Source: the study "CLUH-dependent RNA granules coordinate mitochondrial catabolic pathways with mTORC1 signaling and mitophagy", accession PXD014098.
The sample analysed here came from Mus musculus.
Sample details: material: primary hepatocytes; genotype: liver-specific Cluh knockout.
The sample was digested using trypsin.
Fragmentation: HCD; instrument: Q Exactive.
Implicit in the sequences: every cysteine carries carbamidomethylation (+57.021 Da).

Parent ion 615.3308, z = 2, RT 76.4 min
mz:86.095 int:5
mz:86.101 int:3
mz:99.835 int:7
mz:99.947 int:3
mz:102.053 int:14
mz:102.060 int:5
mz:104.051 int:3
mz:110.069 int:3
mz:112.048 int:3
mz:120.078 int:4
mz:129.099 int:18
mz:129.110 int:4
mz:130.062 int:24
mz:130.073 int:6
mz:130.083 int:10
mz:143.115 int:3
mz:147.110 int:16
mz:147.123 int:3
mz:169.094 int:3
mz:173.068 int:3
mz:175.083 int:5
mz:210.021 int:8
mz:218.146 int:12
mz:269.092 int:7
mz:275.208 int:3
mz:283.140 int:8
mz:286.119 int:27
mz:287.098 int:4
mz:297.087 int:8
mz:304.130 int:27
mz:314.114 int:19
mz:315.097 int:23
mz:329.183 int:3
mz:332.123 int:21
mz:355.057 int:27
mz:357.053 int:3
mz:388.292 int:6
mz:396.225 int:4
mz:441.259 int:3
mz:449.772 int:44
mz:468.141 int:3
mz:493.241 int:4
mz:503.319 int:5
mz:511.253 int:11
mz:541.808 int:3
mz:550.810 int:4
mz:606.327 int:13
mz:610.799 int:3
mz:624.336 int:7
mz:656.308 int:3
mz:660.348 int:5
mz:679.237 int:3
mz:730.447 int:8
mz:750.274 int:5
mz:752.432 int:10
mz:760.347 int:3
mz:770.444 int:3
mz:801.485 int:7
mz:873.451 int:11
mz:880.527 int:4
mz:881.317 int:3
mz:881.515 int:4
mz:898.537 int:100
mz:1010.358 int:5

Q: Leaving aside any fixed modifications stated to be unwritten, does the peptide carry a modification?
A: Yes. Mods: oxidation on W2.

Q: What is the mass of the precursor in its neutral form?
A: Taking the proton mass 1.00728 off the m/z and then multiplying by 2 gives 1228.647 Da.

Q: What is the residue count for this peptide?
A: Number of residues: 10.

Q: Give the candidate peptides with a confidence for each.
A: EW(ox)PANLDLKK
Assignment confidence: 0.90

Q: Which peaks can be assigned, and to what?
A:
898.537: y8
449.772: y8^2
304.130: a2
332.123: b2
314.114: b2-H2O
606.327: prec-H2O^2
511.253: internal PANLD
283.140: internal PAN
730.447: y6
801.485: y7
624.336: internal PANLDL
388.292: y3
503.319: y4
86.095: imm L/I
881.515: y8-NH3
396.225: internal PANL
550.810: y9^2
880.527: y8-H2O
441.259: y8-NH3^2
541.808: y9-H2O^2
275.208: y2

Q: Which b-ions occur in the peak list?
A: b2.

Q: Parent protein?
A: Carbamoyl-phosphate synthase [ammonia], mitochondrial (Cps1, Q8C196), residues 832 to 841.

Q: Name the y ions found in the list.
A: y2, y3, y4, y6, y7, y8 and y9.

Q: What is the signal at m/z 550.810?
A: m/z 550.810 is y9^2: the last 9 residues (WPANLDLKK), charge 2+.